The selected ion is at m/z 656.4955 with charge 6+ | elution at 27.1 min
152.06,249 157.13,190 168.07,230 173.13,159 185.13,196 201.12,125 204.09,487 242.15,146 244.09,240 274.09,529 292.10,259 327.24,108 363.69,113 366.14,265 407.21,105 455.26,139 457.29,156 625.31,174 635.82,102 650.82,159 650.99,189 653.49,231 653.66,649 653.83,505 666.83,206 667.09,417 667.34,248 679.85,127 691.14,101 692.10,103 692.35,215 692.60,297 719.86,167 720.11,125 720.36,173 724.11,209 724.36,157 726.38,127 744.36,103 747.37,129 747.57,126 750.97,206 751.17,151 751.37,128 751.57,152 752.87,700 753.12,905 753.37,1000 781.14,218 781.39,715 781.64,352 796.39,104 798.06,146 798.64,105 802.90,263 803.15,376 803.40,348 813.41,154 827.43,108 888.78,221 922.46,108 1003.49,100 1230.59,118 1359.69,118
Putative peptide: LAGIENQSLDQTPQSHSSEQIQAIKEEEEEKGKPR - very likely, 90%
Explained intensity: 21%
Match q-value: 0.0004
Stretches of unproven order: L1-A2, I4-Q7, D10-Q11, P13-I24, E26-K31, G32-R35
Identified fragments:
a2+ 157.13
b2+ 185.13
b3+ 242.15
y4+ 457.29
prec-H2O^6 653.49
prec-NH3^6 653.66
prec-NH3^6 13C 653.83
y11++ 679.85
b7+ 726.38
b8-NH3+ 796.39
b8+ 813.41
y14-NH3++ 827.43
y23+++ 888.78
y24+++ 922.46
y26+++ 1003.49
y10+ 1230.59

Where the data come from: The protease used was trypsin. Fragmentation type: HCD.